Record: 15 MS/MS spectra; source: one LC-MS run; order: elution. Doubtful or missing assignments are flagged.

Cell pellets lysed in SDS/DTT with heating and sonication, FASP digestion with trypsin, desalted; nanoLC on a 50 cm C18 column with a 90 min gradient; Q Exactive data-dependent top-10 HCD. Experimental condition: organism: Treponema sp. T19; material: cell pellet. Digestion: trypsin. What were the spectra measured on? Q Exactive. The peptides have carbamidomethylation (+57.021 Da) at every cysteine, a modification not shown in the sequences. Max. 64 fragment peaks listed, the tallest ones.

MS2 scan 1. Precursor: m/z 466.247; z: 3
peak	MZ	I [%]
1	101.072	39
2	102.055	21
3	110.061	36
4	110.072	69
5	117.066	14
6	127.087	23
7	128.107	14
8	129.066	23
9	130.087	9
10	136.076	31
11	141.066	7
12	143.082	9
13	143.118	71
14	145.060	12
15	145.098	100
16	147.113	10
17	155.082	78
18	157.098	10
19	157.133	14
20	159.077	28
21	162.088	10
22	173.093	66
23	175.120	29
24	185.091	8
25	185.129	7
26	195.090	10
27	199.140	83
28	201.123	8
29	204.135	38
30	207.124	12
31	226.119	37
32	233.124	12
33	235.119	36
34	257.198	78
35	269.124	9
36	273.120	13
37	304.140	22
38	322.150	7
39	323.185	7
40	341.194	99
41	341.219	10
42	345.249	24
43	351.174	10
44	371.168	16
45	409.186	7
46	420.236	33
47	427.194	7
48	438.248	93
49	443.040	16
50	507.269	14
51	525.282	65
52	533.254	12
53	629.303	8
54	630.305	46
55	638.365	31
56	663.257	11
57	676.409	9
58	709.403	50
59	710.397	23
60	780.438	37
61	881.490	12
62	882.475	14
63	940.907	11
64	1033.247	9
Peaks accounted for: 147.11: y1, 204.14: y2, 341.19: y3, 438.25: y4, 525.28: y5, 638.37: y6, 709.40: y7, 780.44: y8, 881.49: y9, 173.09: b2, 130.09: y1-NH3, 323.19: y3-H2O, 420.24: y4-H2O, 507.27: y5-H2O, 155.08: b2-H2O, 226.12: b3-H2O, 145.10: a2, 117.07: int(SG-CO), 141.07: int(AS-H2O), 143.08: int(AA), 145.06: int(SG), 157.10: int(SP-CO), 157.13: int(AI-CO), 159.08: int(AS), 185.09: int(SP), 185.13: int(AI), 195.09: int(HG), 201.12: int(IS), 207.12: int(PH-CO), 235.12: int(PH), 273.12: int(SGQ), 304.14: int(SPH-H2O), 322.15: int(SPH), 101.07: Imm-Q, 110.07: Imm-H
Proposed sequence: ATASGQTAAISPHGK (more likely than not)
Neutral mass: 1395.719 Da

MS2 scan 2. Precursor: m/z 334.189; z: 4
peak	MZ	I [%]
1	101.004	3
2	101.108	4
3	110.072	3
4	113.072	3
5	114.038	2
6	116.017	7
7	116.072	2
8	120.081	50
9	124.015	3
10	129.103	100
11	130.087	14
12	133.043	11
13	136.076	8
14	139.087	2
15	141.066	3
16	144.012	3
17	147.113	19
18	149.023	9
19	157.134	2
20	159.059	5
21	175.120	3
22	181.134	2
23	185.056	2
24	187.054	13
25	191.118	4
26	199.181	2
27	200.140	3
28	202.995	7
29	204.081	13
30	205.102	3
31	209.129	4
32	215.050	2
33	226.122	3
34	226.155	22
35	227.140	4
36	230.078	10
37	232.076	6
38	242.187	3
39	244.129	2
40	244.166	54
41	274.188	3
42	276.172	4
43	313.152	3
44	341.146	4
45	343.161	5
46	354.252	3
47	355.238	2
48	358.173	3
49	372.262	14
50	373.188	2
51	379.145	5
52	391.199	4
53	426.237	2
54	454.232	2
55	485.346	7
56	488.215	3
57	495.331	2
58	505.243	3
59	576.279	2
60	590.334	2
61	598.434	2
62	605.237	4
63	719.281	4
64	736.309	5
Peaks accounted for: 147.11: y1, 244.17: y2, 372.26: y3, 485.35: y4, 598.43: y5, 232.08: b2, 379.15: b3, 736.31: b6, 129.10: y1-H2O, 130.09: y1-NH3, 226.16: y2-H2O, 227.14: y2-NH3, 354.25: y3-H2O, 355.24: y3-NH3, 605.24: b5-NH3, 719.28: b6-NH3, 133.04: a1, 204.08: a2, 230.08: int(DN), 242.19: int(LK), 244.13: int(KD), 276.17: int(FK), 343.16: int(DNI), 358.17: int(KDN), 391.20: int(FKD), 505.24: int(FKDN), 101.11: Imm-K, 120.08: Imm-F
Proposed sequence: CAFKDNILKPK (more likely than not)
Neutral mass: 1332.727 Da

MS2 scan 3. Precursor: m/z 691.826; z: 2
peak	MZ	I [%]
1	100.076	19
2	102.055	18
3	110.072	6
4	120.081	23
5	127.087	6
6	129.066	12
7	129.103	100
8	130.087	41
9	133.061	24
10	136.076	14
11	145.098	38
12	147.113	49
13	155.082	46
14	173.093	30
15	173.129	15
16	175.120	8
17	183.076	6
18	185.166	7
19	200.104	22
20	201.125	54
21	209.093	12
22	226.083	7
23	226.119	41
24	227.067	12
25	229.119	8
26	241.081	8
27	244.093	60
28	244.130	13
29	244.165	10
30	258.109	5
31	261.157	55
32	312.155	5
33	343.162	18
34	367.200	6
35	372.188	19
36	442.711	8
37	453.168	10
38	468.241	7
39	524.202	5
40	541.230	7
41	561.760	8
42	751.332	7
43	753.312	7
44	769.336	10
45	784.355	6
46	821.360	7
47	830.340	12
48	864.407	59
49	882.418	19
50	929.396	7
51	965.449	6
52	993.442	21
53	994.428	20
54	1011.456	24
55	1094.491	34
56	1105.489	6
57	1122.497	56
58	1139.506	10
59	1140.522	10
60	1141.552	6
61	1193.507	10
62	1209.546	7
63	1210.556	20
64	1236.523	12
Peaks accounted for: 147.11: y1, 261.16: y2, 769.34: y6, 882.42: y7, 1011.46: y8, 1139.51: y9, 1210.56: y10, 173.09: b2, 244.13: b3, 372.19: b4, 864.41: b8, 993.44: b9, 1122.50: b10, 1236.52: b11, 129.10: y1-H2O, 130.09: y1-NH3, 751.33: y6-H2O, 994.43: y8-NH3, 561.76: y9-NH3^2+, 1193.51: y10-NH3, 155.08: b2-H2O, 226.12: b3-H2O, 145.10: a2, 965.45: a9, 1094.49: a10, 200.10: int(AQ), 226.08: int(EN-H2O), 244.09: int(EN), 258.11: int(QE), 102.06: Imm-E
Proposed sequence: ATAQEILDEENK, carrying a sodium ion in place of a proton (+21.982 Da) at an undetermined site (highly likely)
Neutral mass: 1381.637 Da

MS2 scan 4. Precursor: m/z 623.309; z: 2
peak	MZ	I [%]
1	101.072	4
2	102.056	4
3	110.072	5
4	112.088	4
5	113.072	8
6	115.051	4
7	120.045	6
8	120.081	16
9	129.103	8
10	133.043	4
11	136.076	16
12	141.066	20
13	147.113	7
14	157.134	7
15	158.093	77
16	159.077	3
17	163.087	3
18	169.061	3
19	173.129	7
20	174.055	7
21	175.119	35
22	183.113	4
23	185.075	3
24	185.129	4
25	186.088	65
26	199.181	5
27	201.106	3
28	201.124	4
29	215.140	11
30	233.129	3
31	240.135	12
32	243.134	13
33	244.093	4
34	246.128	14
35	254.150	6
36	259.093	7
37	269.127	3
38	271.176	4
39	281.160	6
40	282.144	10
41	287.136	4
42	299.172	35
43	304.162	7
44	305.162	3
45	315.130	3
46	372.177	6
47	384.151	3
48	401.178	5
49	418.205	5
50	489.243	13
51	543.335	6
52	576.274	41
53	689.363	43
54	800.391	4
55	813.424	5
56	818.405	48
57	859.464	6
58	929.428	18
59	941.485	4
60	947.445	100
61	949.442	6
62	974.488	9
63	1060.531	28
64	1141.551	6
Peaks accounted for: 175.12: y1, 304.16: y2, 418.21: y3, 489.24: y4, 576.27: y5, 689.36: y6, 818.41: y7, 947.45: y8, 1060.53: y9, 186.09: b2, 299.17: b3, 287.14: y2-NH3, 401.18: y3-NH3, 800.39: y7-H2O, 929.43: y8-H2O, 169.06: b2-NH3, 281.16: b3-H2O, 282.14: b3-NH3, 158.09: a2, 271.18: a3, 141.07: int(SA-H2O), 157.13: int(AI-CO), 159.08: int(SA), 173.13: int(LS-CO), 183.11: int(LS-H2O), 185.13: int(AI), 201.12: int(LS), 215.14: int(IE-CO), 243.13: int(IE), 244.09: int(NE), 259.09: int(EE), 315.13: int(ANE), 372.18: int(IEE), 102.06: Imm-E, 112.09: Imm-R-NH3
Proposed sequence: NAIEELSANER (more likely than not)
Neutral mass: 1244.603 Da

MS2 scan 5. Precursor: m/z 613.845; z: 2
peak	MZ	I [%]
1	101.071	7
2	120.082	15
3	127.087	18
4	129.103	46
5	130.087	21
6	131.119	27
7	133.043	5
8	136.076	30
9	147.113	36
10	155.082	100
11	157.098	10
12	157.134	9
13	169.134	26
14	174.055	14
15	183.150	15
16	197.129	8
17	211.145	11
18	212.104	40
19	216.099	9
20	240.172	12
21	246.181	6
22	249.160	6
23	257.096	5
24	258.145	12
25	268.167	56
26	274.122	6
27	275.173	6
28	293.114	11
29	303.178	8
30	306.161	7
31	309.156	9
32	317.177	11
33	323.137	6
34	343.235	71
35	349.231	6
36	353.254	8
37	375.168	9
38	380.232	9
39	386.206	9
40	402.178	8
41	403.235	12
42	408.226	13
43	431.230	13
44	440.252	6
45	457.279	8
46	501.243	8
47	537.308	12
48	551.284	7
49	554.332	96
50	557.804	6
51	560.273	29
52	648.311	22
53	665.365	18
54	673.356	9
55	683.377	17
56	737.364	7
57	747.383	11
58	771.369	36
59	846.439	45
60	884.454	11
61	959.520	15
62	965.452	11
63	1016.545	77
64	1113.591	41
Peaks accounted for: 147.11: y1, 246.18: y2, 343.24: y3, 457.28: y4, 554.33: y5, 683.38: y6, 846.44: y7, 959.52: y8, 1016.55: y9, 1113.59: y10, 211.15: b2, 268.17: b3, 673.36: b6, 884.45: b8, 129.10: y1-H2O, 130.09: y1-NH3, 440.25: y4-NH3, 537.31: y5-NH3, 665.37: y6-H2O, 183.15: a2, 240.17: a3, 127.09: int(PG-CO), 155.08: int(PG), 169.13: int(PV-CO), 197.13: int(PV), 212.10: int(PN), 293.11: int(YE), 309.16: int(PNP), 408.23: int(PNPV), 431.23: int(PGLY), 560.27: int(PGLYE), 136.08: Imm-Y
Proposed sequence: IPGLYEPNPVK (more likely than not)
Neutral mass: 1225.675 Da

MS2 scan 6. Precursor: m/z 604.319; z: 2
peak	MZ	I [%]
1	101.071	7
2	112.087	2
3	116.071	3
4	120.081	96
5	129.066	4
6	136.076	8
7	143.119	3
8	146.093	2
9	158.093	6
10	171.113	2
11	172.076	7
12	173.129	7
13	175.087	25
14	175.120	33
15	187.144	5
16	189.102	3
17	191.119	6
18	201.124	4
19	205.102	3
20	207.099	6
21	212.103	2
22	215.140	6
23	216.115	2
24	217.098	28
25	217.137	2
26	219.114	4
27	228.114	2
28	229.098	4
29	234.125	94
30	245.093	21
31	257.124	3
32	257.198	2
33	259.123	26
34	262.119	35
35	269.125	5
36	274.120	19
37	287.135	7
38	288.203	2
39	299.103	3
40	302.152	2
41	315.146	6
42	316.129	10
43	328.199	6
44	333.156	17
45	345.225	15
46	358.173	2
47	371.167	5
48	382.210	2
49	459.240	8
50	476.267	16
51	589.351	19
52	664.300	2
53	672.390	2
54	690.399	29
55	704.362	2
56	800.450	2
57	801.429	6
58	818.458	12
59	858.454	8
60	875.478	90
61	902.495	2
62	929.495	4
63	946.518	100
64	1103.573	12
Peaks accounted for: no assignments
Proposed sequence: no confident match
Neutral mass: 1206.623 Da

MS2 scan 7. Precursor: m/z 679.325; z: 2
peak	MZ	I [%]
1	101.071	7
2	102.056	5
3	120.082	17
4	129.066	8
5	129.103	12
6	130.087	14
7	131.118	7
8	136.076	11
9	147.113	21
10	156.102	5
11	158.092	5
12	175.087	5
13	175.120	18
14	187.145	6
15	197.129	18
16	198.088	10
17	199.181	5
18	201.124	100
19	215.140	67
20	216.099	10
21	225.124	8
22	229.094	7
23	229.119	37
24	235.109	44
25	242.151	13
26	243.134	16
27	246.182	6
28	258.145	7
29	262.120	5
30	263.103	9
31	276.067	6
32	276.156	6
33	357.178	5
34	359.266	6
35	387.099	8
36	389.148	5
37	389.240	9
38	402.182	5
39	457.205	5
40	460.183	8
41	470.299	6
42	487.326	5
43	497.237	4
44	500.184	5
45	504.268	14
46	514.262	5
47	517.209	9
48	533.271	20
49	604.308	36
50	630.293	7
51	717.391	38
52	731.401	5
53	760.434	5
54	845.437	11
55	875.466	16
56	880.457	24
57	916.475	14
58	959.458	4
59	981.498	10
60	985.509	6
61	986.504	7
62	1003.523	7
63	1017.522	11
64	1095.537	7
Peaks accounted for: 175.12: y1, 533.27: y5, 604.31: y6, 717.39: y7, 880.46: y8, 981.50: y9, 1095.54: y10, 263.10: b2, 158.09: y1-NH3, 460.18: b4-H2O, 235.11: a2, 242.15: int(LAG), 102.06: Imm-E, 120.08: Imm-F, 136.08: Imm-Y
Proposed sequence: DFNTYLAGATER (more likely than not)
Neutral mass: 1356.635 Da

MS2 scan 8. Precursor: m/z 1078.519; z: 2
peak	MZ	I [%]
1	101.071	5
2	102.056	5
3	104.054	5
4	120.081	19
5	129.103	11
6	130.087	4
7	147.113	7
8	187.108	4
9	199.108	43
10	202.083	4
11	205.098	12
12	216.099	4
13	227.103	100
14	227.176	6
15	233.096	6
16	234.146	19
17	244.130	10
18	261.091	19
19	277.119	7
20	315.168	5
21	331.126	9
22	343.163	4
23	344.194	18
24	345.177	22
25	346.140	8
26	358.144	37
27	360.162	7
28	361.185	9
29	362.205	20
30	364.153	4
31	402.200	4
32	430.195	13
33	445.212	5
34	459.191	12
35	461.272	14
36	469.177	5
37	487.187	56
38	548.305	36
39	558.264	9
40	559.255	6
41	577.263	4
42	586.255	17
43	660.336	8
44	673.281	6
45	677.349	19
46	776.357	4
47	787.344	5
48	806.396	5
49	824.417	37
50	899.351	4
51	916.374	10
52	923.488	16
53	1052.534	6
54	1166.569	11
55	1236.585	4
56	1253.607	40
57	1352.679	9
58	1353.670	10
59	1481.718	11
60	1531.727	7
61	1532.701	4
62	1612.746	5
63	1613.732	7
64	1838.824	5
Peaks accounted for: 147.11: y1, 234.15: y2, 362.21: y3, 461.27: y4, 548.31: y5, 677.35: y6, 824.42: y7, 923.49: y8, 1052.53: y9, 1166.57: y10, 1253.61: y11, 1352.68: y12, 1481.72: y13, 1612.75: y14, 205.10: b2, 129.10: y1-H2O, 130.09: y1-NH3, 344.19: y3-H2O, 345.18: y3-NH3, 1236.59: y11-NH3, 187.11: int(VS), 199.11: int(PE-CO), 202.08: int(SN), 216.10: int(QS), 227.10: int(PE), 233.10: int(EM-CO), 261.09: int(EM), 277.12: int(FE), 315.17: int(SVQ), 331.13: int(SNE), 343.16: int(NEV), 346.14: int(FES-H2O), 358.14: int(PEM), 360.16: int(MEV), 364.15: int(FES), 402.20: int(SVQS), 430.20: int(EVSN), 487.19: int(PEME), 586.26: int(PEMEV), 101.07: Imm-Q, 102.06: Imm-E, 104.05: Imm-M, 120.08: Imm-F
Proposed sequence: FGIPEMEVSNEVFESVQSK (more likely than not)
Neutral mass: 2155.023 Da

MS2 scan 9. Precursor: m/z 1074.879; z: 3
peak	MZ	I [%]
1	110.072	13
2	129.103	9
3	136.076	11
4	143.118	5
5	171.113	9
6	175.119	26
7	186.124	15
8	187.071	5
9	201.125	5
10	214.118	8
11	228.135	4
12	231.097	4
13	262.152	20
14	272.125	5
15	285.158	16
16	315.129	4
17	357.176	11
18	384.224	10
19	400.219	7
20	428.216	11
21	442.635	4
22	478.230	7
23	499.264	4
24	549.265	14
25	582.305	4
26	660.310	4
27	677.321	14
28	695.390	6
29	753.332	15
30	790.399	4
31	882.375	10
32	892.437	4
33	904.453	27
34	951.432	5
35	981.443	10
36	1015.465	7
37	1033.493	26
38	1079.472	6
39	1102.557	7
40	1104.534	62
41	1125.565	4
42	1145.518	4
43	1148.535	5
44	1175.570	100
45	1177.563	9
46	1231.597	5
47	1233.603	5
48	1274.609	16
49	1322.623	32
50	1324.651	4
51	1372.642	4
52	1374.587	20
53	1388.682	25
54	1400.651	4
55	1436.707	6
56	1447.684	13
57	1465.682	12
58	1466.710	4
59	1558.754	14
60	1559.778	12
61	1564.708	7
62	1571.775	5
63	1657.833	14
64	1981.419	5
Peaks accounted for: 175.12: y1, 262.15: y2, 478.23: y4, 549.27: y5, 677.32: y6, 790.40: y7, 904.45: y8, 1033.49: y9, 1104.53: y10, 1175.57: y11, 1388.68: y13, 1657.83: y16, 187.07: b2, 357.18: b4, 428.22: b5, 1102.56: b10, 1231.60: b11, 1465.68: b13, 1015.47: y9-H2O, 1447.68: b13-H2O, 400.22: a5, 143.12: int(LG-CO), 171.11: int(LG), 186.12: int(NV-CO), 214.12: int(NV), 228.14: int(IN), 272.13: int(AAE), 285.16: int(GIN), 315.13: int(AEN), 384.22: int(VGIN), 136.08: Imm-Y
Proposed sequence: ADLGAYQNRLEM[Oxidation]SVVGINVAAENLQASESR isolated at M+1 (highly likely)
Neutral mass: 3221.615 Da (M+1 peak)
Order not fixed by the main ion series: A1-D2, L3-G4, Y6-L10, M12-S13, V15-I17, N18-V19, S27-E28

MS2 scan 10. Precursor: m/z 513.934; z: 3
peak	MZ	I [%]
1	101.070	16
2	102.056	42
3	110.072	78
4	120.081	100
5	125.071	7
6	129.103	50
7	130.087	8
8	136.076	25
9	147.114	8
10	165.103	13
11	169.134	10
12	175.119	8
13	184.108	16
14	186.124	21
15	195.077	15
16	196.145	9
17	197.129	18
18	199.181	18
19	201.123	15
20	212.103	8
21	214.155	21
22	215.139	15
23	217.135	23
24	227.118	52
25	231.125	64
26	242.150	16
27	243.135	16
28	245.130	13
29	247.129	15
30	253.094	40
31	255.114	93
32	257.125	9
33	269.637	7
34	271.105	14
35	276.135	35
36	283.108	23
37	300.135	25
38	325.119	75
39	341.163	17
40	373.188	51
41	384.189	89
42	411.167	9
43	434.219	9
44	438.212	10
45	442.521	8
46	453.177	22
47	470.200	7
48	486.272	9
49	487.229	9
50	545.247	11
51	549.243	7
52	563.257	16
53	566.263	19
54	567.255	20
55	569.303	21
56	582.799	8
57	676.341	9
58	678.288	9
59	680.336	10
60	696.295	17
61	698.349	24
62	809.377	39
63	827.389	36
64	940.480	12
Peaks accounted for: 247.13: y2, 384.19: y3, 569.30: y5, 698.35: y6, 827.39: y7, 940.48: y8, 212.10: b2, 487.23: b4, 680.34: y6-H2O, 809.38: y7-H2O, 582.80: y10-NH3^2+, 195.08: b2-NH3, 341.16: b3-H2O, 470.20: b4-NH3, 184.11: a2, 373.19: int(PFQ), 438.21: int(GKHD), 486.27: int(PFQI), 101.07: Imm-Q, 102.06: Imm-E, 110.07: Imm-H, 120.08: Imm-F
Proposed sequence: NPFQILEEGKHDI (almost certain)
Neutral mass: 1538.780 Da
Order not fixed by the main ion series: N1-P2, F3-Q4, G9-K10, D12-I13

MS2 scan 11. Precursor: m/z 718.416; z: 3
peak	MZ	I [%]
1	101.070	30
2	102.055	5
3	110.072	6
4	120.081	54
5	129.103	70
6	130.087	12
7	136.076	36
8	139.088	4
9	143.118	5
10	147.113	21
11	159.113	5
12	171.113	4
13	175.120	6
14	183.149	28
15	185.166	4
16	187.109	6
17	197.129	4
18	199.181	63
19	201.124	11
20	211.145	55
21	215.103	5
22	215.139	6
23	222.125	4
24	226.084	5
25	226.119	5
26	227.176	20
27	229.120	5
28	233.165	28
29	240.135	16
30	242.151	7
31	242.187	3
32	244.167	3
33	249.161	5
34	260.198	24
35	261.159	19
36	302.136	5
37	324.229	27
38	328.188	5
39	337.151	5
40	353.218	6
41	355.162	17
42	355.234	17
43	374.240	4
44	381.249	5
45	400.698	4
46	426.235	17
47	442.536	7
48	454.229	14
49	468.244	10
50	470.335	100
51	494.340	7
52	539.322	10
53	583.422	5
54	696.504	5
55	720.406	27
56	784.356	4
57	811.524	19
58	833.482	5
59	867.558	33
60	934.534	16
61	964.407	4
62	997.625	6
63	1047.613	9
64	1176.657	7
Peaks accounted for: 147.11: y1, 260.20: y2, 470.34: y4, 583.42: y5, 696.50: y6, 811.52: y7, 997.63: y9, 227.18: b2, 355.23: b3, 129.10: y1-H2O, 130.09: y1-NH3, 242.19: y2-H2O, 199.18: a2, 302.14: int(SVD), 324.23: int(LIP), 328.19: int(VDL), 101.07: Imm-Q
Proposed sequence: LLQLKDDSNQSVDLIPLIK isolated at M+1 (almost certain)
Neutral mass: 2152.226 Da (M+1 peak)
Order not fixed by the main ion series: L4-Q10, S11-V12, P16-L17

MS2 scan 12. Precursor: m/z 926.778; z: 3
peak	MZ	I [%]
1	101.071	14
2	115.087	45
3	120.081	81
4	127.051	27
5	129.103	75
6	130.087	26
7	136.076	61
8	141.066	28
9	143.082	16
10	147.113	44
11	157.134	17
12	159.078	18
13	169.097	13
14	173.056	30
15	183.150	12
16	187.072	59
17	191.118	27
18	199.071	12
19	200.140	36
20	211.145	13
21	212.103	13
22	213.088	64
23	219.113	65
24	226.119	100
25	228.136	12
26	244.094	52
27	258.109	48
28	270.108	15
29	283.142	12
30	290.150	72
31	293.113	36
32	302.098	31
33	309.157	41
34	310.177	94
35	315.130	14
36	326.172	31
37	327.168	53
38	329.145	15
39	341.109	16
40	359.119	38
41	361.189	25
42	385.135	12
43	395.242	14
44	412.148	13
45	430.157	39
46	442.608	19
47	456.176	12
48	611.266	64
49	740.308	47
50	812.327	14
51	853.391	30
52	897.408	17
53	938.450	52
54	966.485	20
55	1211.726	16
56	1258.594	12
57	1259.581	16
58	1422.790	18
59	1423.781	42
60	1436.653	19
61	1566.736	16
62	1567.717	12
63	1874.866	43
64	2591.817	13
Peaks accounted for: 147.11: y1, 310.18: y2, 611.27: y5, 740.31: y6, 853.39: y7, 966.49: y8, 1436.65: y12, 938.45: y16^2+, 173.06: b2, 244.09: b3, 359.12: b4, 430.16: b5, 129.10: y1-H2O, 130.09: y1-NH3, 341.11: b4-H2O, 412.15: b5-H2O, 258.11: int(ADA), 290.15: int(AAF), 302.10: int(DAD), 309.16: int(PQT-H2O), 327.17: int(PQT), 329.15: int(ADAA), 361.19: int(AAAF), 101.07: Imm-Q, 120.08: Imm-F, 136.08: Imm-Y
Proposed sequence: GDADAAAFAIPQTIGVYELLEGEDYK with a sodium ion in place of a proton (+21.982 Da) (unlocalised) (about even)
Neutral mass: 2777.312 Da

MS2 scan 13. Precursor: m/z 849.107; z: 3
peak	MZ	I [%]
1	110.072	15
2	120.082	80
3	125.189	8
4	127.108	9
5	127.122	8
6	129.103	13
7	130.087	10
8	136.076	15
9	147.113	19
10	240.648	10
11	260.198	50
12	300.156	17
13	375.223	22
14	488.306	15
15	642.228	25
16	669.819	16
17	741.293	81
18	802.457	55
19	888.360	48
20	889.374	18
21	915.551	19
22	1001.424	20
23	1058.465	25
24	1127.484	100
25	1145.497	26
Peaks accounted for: 147.11: y1, 260.20: y2, 375.22: y3, 488.31: y4, 802.46: y8, 915.55: y9, 642.23: b5, 741.29: b6, 888.36: b7, 1058.47: b9, 1145.50: b10, 129.10: y1-H2O, 130.09: y1-NH3, 1127.48: b10-H2O, 300.16: int(ALD), 110.07: Imm-H, 120.08: Imm-F
Proposed sequence: DW[Dioxidation]NHGVFLGSIVGSEITAAALDLK (less likely)
Neutral mass: 2544.299 Da

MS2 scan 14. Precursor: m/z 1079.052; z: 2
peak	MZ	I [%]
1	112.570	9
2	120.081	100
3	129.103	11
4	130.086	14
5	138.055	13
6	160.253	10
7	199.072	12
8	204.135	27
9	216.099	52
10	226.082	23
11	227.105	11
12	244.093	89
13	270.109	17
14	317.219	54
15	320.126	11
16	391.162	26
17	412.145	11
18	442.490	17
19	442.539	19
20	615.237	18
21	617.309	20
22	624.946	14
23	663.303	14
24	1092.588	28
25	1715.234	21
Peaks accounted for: 204.14: y2, 317.22: y3, 1092.59: y10, 244.09: b2, 391.16: b3, 129.10: y1-H2O, 130.09: y1-NH3, 226.08: b2-H2O, 216.10: a2, 320.13: int(GDF), 120.08: Imm-F
Proposed sequence: NEFDTALSSVLETGDFILGK isolated at M+1 (highly likely)
Neutral mass: 2156.089 Da (M+1 peak)
Order not fixed by the main ion series: N1-E2, D4-V10, L11-I17, G19-K20

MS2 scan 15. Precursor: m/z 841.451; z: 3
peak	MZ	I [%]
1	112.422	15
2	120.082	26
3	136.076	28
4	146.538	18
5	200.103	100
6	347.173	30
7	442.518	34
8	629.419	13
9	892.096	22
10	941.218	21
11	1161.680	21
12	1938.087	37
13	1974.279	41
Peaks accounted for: 200.10: y3^2+
Proposed sequence: LGNNAVHAAM[Oxidation]AGKTKCVIGLVHDK isolated at M+2 (about even)
Neutral mass: 2521.331 Da (M+2 peak)